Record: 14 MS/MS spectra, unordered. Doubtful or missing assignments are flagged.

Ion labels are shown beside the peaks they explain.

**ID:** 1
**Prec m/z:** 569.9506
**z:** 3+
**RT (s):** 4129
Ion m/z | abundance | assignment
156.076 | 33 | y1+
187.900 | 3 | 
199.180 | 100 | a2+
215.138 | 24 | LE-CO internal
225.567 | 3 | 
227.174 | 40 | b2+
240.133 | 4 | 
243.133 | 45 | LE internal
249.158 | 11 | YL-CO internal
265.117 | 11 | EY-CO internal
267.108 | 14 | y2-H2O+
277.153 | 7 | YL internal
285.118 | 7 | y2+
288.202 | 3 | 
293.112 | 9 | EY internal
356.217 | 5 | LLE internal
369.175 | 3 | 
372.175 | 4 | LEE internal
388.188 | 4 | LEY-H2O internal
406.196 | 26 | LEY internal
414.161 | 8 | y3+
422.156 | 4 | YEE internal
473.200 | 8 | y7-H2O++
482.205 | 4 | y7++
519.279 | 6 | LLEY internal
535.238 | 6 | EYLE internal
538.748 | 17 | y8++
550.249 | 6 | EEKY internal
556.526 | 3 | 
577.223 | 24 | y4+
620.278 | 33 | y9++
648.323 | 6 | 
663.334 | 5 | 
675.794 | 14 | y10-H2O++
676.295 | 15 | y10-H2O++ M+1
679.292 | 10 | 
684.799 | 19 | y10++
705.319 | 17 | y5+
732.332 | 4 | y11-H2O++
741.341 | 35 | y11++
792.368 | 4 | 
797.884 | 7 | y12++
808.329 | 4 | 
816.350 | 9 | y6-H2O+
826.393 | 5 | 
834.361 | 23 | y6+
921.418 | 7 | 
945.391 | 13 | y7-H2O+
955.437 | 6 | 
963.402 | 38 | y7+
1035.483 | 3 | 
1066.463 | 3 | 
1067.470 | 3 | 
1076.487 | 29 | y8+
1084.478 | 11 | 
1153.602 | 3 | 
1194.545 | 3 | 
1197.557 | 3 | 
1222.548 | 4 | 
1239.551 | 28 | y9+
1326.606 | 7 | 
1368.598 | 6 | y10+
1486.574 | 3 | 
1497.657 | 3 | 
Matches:
* LLLEYLEEKYEEH	almost certain
Mods: none; Monoisotopic mass: 1706.8403 Da; Species: Schistosoma japonicum; Residues whose order the peaks leave open: none

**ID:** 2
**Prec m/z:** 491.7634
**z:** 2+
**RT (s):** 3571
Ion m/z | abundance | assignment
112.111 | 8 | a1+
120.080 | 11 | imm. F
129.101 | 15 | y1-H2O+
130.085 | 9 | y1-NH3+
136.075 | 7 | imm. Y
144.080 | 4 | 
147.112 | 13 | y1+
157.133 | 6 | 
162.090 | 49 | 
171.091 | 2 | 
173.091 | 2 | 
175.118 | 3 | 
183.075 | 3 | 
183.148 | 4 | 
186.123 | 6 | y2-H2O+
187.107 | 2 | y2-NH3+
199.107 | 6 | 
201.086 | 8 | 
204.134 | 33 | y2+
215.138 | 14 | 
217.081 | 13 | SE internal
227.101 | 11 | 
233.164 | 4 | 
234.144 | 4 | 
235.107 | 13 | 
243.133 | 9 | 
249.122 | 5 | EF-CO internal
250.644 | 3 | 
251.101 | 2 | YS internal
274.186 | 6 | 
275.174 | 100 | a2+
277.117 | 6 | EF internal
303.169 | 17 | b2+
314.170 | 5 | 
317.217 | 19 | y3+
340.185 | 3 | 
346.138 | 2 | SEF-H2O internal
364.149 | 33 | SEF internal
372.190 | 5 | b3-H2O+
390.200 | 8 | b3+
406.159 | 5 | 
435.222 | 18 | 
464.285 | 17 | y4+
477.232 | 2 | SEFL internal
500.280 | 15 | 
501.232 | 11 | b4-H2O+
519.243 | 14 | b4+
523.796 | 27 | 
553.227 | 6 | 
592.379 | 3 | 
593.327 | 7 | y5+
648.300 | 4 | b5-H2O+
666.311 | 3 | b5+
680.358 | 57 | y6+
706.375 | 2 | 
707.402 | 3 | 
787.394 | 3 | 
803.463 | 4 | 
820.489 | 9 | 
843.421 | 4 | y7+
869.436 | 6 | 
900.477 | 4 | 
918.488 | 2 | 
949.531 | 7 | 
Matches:
* [Delta:H(2)C(2)]-LYSEFLGK	highly likely
Mods: an acetaldehyde adduct on the N-terminus; Monoisotopic mass: 981.5171 Da; Residues whose order the peaks leave open: none

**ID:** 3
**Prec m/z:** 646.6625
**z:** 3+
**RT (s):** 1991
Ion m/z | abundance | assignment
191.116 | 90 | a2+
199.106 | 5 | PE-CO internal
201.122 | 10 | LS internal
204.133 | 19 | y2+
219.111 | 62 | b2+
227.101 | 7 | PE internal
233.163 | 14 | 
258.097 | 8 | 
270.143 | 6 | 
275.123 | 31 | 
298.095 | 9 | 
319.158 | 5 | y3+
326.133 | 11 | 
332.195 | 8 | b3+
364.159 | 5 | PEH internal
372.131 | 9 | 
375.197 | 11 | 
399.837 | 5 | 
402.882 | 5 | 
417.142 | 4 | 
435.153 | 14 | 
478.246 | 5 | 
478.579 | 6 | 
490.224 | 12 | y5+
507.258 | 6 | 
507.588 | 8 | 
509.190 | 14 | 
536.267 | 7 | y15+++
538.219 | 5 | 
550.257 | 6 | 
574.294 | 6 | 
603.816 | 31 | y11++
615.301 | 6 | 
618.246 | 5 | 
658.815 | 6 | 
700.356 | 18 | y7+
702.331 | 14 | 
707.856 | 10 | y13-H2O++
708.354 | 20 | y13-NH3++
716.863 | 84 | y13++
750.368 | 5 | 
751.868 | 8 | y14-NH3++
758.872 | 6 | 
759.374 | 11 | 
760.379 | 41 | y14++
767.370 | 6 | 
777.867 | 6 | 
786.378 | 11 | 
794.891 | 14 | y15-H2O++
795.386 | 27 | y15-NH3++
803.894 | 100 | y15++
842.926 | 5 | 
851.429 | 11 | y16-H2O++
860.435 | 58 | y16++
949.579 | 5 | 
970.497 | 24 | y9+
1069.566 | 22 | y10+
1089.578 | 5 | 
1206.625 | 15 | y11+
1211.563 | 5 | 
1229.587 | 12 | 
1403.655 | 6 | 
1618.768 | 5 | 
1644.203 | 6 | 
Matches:
* AFLSSPEHVNRPINGN[Deamidated]GK	about even
* AFLSSPEHVNRPIN[Deamidated]GNGK	about even
These differ only in where the modification sits.

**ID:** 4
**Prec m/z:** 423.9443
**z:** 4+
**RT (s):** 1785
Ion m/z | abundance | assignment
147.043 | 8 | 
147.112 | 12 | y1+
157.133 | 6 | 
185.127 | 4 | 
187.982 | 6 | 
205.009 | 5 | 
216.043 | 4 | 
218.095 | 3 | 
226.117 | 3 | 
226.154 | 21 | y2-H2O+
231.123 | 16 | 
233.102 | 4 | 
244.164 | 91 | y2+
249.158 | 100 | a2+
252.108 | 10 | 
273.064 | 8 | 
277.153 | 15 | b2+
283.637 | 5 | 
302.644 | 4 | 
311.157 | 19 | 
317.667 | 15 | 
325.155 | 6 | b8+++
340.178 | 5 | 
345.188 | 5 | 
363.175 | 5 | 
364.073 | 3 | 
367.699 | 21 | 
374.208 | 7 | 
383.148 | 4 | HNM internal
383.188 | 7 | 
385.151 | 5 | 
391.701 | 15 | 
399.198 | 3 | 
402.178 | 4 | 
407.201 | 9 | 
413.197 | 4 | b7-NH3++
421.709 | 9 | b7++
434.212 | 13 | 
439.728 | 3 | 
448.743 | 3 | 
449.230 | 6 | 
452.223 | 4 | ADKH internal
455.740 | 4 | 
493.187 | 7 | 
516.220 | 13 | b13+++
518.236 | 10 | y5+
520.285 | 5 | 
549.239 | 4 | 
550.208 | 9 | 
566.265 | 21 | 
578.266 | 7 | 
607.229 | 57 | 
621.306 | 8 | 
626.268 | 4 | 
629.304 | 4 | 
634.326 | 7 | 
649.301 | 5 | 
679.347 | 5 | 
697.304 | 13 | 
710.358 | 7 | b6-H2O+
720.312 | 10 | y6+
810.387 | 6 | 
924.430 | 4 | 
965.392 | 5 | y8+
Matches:
* YIADKHNMW[Oxidation]GGC[Carbamidomethyl]PK	less likely
* YIADKHNM[Oxidation]WGGC[Carbamidomethyl]PK	less likely
These differ only in where the modification sits.

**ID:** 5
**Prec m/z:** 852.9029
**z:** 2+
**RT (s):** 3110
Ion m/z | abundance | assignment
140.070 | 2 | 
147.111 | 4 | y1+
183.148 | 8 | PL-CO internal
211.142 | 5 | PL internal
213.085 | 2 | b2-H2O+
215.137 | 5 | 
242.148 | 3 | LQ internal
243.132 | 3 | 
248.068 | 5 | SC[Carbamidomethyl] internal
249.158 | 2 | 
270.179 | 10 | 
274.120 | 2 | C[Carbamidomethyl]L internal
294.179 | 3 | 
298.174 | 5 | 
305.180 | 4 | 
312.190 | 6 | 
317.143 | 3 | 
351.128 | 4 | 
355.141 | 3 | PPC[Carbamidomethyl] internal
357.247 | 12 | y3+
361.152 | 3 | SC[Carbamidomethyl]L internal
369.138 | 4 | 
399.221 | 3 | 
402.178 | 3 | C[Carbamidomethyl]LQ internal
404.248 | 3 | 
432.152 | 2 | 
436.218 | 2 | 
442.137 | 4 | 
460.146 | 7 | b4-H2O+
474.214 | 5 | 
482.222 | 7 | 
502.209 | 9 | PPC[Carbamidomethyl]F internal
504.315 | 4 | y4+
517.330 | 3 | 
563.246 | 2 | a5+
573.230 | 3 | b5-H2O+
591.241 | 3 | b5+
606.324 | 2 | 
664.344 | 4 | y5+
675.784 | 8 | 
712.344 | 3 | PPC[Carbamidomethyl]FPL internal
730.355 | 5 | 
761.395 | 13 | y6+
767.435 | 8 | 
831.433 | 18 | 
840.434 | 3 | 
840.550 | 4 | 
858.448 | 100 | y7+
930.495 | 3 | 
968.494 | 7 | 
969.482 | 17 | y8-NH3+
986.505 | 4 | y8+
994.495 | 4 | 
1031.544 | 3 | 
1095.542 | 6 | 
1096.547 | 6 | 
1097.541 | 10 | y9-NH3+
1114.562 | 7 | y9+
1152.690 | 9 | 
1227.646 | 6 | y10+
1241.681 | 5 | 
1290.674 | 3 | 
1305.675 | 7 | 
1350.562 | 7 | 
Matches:
* ETSC[Carbamidomethyl]LQQPPC[Carbamidomethyl]FPLK	almost certain
Mods: carbamidomethylation on C4 and carbamidomethylation on C10; Monoisotopic mass: 1703.8011 Da; Species: Mus musculus; Residues whose order the peaks leave open: E1-C4, P12-L13

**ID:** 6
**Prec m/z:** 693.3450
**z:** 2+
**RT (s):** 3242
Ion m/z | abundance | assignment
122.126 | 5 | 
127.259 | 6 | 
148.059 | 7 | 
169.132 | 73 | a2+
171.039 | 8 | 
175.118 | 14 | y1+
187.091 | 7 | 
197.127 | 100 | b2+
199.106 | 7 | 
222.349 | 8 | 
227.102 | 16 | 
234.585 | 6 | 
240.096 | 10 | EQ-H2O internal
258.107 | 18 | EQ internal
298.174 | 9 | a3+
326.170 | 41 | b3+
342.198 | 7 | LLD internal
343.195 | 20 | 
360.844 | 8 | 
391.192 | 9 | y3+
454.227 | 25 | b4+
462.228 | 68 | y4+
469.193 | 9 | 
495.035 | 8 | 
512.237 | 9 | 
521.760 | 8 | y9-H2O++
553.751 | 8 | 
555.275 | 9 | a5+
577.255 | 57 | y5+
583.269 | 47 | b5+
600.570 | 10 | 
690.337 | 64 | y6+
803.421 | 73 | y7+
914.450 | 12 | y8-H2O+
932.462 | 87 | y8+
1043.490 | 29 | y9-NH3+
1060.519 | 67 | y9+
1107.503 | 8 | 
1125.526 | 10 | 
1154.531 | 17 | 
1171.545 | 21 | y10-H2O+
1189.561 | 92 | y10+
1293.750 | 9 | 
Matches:
* [Delta:H(2)C(2)]-VAEQELLDASER	highly likely
Mods: an acetaldehyde adduct on the N-terminus; Monoisotopic mass: 1384.6834 Da; Species: Mus musculus; Residues whose order the peaks leave open: V1-A2, S10-E11

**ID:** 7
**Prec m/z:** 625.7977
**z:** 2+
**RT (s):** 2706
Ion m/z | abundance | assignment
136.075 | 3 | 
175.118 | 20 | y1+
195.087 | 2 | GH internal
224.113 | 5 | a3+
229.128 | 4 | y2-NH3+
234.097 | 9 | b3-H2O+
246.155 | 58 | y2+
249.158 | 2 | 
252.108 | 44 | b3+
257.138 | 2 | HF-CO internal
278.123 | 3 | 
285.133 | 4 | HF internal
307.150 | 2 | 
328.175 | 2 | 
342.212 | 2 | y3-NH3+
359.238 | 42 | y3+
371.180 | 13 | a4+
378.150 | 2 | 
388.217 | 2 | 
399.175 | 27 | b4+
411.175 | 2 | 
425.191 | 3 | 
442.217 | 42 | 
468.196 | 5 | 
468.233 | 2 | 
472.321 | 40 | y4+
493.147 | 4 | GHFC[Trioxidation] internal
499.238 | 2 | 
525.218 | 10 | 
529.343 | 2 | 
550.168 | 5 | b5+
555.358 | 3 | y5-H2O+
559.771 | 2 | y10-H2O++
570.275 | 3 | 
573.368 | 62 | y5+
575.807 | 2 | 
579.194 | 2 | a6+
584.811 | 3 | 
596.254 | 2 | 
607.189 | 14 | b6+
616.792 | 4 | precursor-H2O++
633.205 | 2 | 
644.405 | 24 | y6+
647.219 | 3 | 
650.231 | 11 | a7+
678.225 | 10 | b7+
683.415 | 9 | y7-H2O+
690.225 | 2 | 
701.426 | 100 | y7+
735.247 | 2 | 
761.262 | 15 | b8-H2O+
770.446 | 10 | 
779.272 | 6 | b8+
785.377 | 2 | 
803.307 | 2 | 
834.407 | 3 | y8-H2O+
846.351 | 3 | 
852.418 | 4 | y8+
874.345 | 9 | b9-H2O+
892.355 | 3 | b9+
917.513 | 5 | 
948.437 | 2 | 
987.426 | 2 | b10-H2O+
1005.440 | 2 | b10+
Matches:
* GGHFC[Trioxidation]GATLIAR	highly likely
Mods: trioxidation on C5; Monoisotopic mass: 1249.5874 Da; Residues whose order the peaks leave open: G1-H3

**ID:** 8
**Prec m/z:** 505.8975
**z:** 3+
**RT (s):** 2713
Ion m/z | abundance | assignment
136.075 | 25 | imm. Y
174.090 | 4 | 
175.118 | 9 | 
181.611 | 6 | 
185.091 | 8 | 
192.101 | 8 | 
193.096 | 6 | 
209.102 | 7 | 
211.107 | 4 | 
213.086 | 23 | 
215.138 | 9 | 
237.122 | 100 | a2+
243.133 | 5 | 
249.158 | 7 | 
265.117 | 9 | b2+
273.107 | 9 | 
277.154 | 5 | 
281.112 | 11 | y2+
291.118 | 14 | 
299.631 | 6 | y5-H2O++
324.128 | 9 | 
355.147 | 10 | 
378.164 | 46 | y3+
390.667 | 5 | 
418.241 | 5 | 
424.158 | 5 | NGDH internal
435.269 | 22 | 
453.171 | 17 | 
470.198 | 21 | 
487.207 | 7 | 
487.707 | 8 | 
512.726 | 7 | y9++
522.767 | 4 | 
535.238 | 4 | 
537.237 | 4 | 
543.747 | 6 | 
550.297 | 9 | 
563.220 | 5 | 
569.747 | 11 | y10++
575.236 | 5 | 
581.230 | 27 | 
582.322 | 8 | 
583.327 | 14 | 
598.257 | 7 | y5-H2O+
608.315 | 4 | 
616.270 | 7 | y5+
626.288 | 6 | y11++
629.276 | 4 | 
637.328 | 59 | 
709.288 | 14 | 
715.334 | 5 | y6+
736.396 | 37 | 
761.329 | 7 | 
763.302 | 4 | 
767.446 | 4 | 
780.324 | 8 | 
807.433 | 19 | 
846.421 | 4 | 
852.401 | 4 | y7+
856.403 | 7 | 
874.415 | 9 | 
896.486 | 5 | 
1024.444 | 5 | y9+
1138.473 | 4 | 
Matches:
* TYLNGDHVTHPDF	almost certain
Mods: none; Monoisotopic mass: 1514.6790 Da; Species: Schistosoma japonicum; Residues whose order the peaks leave open: T1-Y2, G5-D6, T9-H10, D12-F13

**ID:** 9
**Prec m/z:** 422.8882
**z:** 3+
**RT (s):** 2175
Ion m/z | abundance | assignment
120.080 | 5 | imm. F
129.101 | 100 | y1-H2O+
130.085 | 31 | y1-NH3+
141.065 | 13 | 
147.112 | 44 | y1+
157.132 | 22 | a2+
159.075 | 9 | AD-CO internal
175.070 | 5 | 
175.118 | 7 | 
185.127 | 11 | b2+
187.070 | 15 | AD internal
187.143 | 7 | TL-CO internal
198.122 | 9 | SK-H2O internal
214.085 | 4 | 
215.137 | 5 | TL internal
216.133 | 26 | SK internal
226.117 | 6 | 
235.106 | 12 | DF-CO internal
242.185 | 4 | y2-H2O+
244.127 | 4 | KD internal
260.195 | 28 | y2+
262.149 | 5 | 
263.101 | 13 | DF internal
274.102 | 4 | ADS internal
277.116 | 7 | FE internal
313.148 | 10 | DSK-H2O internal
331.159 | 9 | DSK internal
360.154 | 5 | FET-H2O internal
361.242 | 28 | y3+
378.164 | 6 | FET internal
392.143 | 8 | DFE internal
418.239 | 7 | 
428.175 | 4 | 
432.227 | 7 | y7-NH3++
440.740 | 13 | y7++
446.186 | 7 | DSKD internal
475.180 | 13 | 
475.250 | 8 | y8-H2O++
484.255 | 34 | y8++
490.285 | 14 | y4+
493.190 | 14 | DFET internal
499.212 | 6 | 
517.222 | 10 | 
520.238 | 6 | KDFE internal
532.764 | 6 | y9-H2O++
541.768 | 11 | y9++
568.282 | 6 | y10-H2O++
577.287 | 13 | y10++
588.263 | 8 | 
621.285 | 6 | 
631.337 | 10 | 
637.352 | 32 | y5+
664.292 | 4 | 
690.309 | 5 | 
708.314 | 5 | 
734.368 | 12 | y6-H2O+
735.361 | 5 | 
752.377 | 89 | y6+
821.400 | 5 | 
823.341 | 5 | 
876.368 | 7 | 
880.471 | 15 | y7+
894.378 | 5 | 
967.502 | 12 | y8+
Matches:
* IADSKDFETLK	more likely than not

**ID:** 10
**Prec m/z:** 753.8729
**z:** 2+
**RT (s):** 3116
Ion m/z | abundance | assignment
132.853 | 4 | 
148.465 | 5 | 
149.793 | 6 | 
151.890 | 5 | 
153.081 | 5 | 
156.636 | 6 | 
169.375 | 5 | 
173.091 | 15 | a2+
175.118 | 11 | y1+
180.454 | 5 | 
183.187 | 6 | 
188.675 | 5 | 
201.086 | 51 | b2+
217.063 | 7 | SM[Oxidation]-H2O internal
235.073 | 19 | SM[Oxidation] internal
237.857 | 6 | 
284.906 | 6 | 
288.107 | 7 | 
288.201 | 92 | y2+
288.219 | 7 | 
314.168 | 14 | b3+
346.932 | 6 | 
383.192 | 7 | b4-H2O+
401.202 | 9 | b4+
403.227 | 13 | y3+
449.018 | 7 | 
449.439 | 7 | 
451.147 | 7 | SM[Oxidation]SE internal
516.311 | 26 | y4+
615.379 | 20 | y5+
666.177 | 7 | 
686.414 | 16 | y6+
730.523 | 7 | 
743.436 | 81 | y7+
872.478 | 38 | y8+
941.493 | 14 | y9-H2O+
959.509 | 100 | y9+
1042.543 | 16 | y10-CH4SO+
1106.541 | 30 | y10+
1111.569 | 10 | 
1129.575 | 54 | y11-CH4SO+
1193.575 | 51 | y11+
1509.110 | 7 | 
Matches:
* AEISM[Oxidation]SEGAVLDIR	more likely than not

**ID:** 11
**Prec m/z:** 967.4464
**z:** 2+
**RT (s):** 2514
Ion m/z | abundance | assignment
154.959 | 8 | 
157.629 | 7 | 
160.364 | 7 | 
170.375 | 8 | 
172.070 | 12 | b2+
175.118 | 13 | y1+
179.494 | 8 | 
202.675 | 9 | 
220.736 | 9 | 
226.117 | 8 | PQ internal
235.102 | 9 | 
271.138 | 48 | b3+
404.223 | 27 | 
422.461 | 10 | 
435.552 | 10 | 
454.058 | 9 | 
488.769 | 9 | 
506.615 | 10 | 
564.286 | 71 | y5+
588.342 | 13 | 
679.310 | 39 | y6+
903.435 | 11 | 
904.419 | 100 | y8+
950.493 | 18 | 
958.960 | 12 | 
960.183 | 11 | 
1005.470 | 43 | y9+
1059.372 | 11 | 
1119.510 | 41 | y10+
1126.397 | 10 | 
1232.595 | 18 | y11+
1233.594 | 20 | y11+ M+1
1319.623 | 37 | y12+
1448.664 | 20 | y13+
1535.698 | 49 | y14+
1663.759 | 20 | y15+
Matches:
* NGVQSESLNTPQN[Deamidated]GNAFR	almost certain
Mods: deamidation on N13; Monoisotopic mass: 1932.8926 Da; Species: Mus musculus; Residues whose order the peaks leave open: N1-G2, P11-Q12, G14-F17

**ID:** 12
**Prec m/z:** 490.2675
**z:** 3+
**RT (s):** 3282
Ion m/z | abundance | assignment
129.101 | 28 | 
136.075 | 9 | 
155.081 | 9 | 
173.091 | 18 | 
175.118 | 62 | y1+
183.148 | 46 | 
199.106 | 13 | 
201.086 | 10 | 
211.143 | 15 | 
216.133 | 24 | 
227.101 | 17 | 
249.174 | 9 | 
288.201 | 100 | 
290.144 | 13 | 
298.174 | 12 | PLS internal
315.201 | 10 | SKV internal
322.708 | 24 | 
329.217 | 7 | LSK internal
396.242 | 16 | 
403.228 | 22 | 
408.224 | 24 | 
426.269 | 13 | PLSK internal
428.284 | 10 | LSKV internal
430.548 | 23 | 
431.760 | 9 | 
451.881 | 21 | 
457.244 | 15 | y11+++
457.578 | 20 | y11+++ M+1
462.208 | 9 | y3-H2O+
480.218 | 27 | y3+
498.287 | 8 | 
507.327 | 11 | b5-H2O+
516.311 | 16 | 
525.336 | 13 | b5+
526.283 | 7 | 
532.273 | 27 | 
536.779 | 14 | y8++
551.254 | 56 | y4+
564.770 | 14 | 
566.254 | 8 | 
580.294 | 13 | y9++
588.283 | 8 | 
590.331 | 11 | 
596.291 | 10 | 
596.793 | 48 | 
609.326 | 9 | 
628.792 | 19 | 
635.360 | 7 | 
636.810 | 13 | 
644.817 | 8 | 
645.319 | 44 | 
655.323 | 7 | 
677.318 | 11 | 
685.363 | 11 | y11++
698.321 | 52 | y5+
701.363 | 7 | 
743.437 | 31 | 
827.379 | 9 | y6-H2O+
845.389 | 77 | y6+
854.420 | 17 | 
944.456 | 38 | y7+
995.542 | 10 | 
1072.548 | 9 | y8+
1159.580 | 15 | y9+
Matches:
* VPLSKVFFASW[Dioxidation]R	highly likely
Mods: dioxidation on W11; Monoisotopic mass: 1467.7874 Da; Species: Mus musculus; Residues whose order the peaks leave open: P2-L3, S10-W11

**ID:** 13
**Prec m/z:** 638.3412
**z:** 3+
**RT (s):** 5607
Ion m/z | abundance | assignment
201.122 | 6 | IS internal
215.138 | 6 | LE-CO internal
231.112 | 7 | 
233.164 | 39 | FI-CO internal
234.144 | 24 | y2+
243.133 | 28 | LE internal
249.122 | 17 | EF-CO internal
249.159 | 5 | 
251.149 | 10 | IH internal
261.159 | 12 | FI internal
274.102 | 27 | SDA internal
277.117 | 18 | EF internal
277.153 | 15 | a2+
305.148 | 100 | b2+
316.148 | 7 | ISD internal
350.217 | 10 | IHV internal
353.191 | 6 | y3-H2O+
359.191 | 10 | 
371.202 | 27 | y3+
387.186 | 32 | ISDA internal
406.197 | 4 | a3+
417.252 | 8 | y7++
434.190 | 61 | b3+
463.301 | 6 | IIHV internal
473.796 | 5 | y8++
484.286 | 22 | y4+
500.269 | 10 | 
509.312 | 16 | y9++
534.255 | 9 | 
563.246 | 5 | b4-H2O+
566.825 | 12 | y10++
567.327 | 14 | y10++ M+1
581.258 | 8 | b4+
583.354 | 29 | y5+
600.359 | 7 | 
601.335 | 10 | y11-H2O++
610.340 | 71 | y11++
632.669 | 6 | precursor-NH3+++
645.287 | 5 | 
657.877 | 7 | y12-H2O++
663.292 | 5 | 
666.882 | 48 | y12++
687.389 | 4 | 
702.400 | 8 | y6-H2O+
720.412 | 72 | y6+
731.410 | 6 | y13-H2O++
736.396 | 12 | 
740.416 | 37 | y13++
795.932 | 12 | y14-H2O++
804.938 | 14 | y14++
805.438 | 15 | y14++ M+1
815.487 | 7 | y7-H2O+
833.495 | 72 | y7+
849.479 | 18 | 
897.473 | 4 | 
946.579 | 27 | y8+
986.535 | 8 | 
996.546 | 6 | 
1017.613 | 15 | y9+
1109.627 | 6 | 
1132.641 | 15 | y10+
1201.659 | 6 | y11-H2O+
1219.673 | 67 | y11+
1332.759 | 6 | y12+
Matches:
* [Formyl]-YLEFISDAIIHVLHSK	highly likely
Mods: formylation on the N-terminus; Monoisotopic mass: 1912.0094 Da; Species: Equus caballus; Residues whose order the peaks leave open: Y1-L2, S15-K16

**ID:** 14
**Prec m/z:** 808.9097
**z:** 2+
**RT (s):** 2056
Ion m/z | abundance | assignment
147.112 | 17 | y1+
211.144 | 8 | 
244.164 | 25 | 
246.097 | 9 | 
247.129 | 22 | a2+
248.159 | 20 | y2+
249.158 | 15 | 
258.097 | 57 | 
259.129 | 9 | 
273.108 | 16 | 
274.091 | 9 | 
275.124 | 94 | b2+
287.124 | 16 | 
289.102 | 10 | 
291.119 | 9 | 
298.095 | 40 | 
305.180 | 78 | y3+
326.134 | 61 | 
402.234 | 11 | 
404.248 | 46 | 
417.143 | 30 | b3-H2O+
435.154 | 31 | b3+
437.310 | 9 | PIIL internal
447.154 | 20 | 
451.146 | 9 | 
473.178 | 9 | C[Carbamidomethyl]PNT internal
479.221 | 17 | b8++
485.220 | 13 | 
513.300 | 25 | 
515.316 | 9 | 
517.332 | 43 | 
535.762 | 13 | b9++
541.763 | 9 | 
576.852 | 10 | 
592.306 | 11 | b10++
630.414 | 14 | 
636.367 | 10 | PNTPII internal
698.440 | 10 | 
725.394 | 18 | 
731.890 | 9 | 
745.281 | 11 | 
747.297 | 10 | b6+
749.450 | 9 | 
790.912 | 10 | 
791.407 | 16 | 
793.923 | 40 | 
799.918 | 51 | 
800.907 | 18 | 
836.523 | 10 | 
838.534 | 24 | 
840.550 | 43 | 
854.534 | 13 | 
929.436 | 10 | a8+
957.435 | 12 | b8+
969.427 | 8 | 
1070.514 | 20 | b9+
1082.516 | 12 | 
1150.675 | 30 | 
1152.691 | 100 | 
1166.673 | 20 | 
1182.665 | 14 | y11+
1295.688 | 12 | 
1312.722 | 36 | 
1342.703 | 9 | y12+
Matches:
* HHC[Carbamidomethyl]PNTPIILEGTK	more likely than not

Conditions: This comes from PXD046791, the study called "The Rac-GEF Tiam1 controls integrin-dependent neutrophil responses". The biological source of the sample is Mus musculus. The sample: material: neutrophils; treatment: fMLP; bait GST-Rac1-G15A; extract: GST-Rac1-G15A pull-down, high-pH reversed-phase fractions. The protease used was trypsin. The mass spectrometer used was Orbitrap Fusion Lumos, with HCD as the fragmentation method.